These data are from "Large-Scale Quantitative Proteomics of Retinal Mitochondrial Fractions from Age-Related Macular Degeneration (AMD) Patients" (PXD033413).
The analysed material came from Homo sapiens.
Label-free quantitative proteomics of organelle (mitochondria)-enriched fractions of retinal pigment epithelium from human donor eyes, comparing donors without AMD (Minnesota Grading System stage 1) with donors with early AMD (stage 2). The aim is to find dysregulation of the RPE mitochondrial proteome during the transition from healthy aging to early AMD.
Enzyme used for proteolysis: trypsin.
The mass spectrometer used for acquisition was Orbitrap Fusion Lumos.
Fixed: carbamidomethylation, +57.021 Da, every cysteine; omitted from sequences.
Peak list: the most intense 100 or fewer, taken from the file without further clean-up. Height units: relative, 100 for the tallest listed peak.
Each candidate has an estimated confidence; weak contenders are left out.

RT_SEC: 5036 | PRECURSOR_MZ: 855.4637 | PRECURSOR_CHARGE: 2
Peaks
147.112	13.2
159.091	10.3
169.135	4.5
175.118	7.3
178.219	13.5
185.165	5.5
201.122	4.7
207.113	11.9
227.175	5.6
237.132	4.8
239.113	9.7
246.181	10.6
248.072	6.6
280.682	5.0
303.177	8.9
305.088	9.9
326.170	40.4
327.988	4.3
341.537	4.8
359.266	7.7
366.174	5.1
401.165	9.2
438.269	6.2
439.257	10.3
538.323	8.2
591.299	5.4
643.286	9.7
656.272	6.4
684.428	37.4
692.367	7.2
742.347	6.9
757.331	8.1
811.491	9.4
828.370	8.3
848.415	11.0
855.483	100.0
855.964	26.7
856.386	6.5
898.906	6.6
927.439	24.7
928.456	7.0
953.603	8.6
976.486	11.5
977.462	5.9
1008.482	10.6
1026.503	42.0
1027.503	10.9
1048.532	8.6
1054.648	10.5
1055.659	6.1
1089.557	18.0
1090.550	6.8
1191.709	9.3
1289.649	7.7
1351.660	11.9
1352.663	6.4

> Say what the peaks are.
147.112 y1 +K, 246.181 y2 +V, 359.266 y3 +L, 684.428 y6 +PLD, 953.603 y9 +AVV, 1054.648 y10 +T, 1191.709 y11 +H, 248.072 b2 +SC, 305.088 b3 +G, 656.272 b6 +LTH, 757.331 b7 +T, 828.370 b8 +A, 927.439 b9 +V, 1026.503 b10 +V, 1351.660 b13 +PLD, 1008.482 b10-H2O, 239.113 int. TH, 326.170 int. PLD, 439.257 int. PLDL, 538.323 int. PLDLV, 1027.503 b10 M+1, 1055.659 y10 M+1, 1352.663 b13 M+1

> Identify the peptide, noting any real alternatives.
SCGLTHTAVVPLDLVK [very strong]

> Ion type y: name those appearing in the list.
y1, y2, y3, y6, y9, y10 and y11.

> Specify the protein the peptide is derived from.
Isoform B of Solute carrier family 25 member 3 (SLC25A3, Q00325-2), residues 74 to 89.

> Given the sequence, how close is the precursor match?
Compared with the calculated m/z (855.4664), the error amounts to -3.1 ppm.

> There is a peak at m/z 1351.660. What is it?
m/z 1351.660 represents b13, namely the first 13 residues (SCGLTHTAVVPLD), charge 1+.